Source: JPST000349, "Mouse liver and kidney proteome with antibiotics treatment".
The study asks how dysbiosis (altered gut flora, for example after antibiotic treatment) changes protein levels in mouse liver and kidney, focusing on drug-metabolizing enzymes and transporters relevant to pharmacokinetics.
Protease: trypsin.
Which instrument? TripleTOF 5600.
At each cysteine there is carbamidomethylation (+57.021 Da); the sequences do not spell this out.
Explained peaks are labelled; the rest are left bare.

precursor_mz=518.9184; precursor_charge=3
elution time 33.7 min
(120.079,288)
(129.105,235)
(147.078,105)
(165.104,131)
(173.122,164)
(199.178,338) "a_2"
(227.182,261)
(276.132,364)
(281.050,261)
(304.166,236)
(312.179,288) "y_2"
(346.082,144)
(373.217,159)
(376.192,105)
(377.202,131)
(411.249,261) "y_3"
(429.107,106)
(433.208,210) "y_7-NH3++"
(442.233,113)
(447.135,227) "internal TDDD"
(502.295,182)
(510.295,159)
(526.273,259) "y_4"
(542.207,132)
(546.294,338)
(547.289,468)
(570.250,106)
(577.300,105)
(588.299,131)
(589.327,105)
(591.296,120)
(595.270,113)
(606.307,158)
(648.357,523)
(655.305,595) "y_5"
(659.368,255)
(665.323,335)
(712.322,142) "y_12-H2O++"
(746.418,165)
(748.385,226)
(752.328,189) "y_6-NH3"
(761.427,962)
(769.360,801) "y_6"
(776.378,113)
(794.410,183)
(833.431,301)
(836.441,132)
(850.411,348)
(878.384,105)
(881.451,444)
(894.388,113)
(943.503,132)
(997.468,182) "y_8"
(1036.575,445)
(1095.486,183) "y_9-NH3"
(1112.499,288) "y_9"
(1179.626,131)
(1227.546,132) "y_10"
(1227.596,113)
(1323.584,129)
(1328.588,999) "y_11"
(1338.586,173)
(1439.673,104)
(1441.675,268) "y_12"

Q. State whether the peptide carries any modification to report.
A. Modifications to report: none.

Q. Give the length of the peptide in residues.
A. The peptide is 13 residues long.

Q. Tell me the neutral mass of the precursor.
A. The value is 1553.733 Da, the product of (m/z − 1.00728) and 3.

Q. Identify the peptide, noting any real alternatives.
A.
* LLTDDDLNEDVHR: 99%

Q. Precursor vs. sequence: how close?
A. From the calculated m/z, 518.9180, an error of +0.8 ppm follows.

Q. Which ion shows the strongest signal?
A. m/z 1328.588 is assigned as y_11, that is, the last 11 residues (TDDDLNEDVHR), charge 1+.